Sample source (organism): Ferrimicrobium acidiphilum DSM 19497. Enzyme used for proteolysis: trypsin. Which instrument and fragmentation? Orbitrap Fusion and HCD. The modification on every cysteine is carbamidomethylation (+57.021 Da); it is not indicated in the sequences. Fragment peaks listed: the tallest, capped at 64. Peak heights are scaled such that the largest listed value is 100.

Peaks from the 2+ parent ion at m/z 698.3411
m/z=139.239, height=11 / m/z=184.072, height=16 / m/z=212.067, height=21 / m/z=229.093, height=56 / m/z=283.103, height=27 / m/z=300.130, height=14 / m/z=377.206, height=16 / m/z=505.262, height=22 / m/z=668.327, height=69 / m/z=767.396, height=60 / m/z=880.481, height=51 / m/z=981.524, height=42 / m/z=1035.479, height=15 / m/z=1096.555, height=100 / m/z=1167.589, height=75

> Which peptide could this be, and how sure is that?
NNADTLVYQTEK
Chance of being right: 0.99

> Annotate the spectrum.
377.206  y3
505.262  y4
668.327  y5
767.396  y6
880.481  y7
981.524  y8
1096.555  y9
1167.589  y10
229.093  b2
300.130  b3
212.067  b2-NH3
283.103  b3-NH3

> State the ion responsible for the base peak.
It is y9 at m/z 1096.555: the last 9 residues (DTLVYQTEK), charge 1+.

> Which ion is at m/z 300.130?
At m/z 300.130: b3, corresponding to the first 3 residues (NNA), charge 1+.